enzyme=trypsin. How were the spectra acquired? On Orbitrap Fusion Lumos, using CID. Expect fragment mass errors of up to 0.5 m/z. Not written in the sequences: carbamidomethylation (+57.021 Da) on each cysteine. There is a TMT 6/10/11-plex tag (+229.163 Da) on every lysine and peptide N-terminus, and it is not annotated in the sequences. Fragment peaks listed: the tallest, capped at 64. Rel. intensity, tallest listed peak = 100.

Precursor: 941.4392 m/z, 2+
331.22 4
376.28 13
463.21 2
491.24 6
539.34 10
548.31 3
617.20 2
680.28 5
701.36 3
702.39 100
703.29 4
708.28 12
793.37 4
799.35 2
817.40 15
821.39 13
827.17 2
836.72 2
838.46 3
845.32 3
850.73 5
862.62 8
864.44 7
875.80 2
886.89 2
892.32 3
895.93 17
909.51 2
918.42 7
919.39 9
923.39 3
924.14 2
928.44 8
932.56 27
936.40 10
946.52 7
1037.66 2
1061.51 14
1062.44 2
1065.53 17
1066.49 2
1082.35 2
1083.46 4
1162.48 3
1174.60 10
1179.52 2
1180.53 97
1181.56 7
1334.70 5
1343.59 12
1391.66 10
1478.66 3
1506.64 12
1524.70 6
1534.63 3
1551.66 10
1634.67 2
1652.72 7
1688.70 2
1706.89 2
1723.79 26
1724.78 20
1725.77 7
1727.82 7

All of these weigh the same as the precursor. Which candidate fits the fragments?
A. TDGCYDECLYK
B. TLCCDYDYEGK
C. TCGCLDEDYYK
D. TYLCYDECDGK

Candidate C. Per candidate, the matched b and y ions number 6 for A, 4 for B, 20 for C and 8 for D.

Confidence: 99%
Fragment matches:
* 331.22 = b1
* 376.28 = y1
* 463.21 = a2
* 491.24 = b2
* 539.34 = y2
* 548.31 = b3
* 680.28 = a4
* 702.39 = y3
* 703.29 = y3 iso1
* 708.28 = b4
* 793.37 = a5
* 817.40 = y4
* 821.39 = b5
* 918.42 = b6-H2O
* 919.39 = b6-NH3
* 928.44 = y5-H2O
* 932.56 = prec-H2O++
* 936.40 = b6
* 946.52 = y5
* 1061.51 = y6
* 1062.44 = y6 iso1
* 1065.53 = b7
* 1066.49 = b7 iso1
* 1162.48 = b8-H2O
* 1174.60 = y7
* 1180.53 = b8
* 1181.56 = b8 iso1
* 1334.70 = y8
* 1343.59 = b9
* 1391.66 = y9
* 1478.66 = a10
* 1506.64 = b10
* 1534.63 = y10-NH3
* 1551.66 = y10